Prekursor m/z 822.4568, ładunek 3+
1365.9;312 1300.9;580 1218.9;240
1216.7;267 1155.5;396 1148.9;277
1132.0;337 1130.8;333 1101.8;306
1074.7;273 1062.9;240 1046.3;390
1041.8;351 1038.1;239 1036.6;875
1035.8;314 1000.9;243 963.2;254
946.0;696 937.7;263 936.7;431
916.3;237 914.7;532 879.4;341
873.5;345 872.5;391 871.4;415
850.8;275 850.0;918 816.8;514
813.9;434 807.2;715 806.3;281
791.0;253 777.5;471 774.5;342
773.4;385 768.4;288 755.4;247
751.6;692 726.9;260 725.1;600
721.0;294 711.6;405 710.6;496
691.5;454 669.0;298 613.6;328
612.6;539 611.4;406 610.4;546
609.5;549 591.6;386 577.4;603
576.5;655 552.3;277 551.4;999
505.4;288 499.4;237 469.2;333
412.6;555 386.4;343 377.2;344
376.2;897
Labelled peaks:
y1	376.2
b2	386.4
y2	505.4
y3	576.5
y4	691.5
b5	710.6
p-H2O+++	816.8
b7	936.7
b7 isotope	937.7
b16++	946.0
b8	1035.8
y8	1101.8
b9	1148.9
y9	1216.7
First choice: [TMT6plex]-GVPQVLIVITDGESHDAEK[TMT6plex]
Confidence: 99%
Not ruled out: nothing close
Calculated mass: 2464.3579 Da
Backbone bonds with an ion: 11 of 18
Protein: Collagen alpha-6(VI) chain (Col6a6, Q8C6K9)
Residues: 909-927
Protein's organism: Mus musculus
Observed mass: 2464.349 Da
Residues the ladder does not order: G1-V2, P3-V5, G12-H15

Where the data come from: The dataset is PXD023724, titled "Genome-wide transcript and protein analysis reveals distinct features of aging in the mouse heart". The sample was sourced from Mus musculus. Experimental condition: strain: Diversity Outbred; material: heart; mixed in run: 10 mice of ages 6, 12 and 18 months, both sexes. Enzyme: trypsin. Setup: Orbitrap Fusion, CID. MS2 resolution: low (0.5 m/z tolerance).